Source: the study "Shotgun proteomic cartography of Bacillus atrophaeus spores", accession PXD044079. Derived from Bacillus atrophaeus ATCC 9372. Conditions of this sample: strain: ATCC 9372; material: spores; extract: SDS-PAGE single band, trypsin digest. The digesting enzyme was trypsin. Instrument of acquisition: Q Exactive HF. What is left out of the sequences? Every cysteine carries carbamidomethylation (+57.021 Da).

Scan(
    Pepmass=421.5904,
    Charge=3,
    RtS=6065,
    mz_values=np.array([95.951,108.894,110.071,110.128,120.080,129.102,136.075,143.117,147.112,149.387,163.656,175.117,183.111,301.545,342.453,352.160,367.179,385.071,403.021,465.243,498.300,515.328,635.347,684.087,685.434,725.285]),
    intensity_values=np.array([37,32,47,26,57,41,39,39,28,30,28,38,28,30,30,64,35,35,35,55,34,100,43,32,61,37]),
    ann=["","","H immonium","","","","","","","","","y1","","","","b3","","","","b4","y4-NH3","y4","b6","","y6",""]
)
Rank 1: HDVLIGINLLR
Assignment confidence: almost certain
Monoisotopic mass: 1261.7507 Da | Error: -1.0 ppm | Backbone bonds with an ion: 6 of 10 | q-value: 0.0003 | Protein match: UvrABC system protein B (uvrB, A0ABM5M1J6) | Species: Bacillus atrophaeus | Stretches of unproven order: H1-V3, N8-L10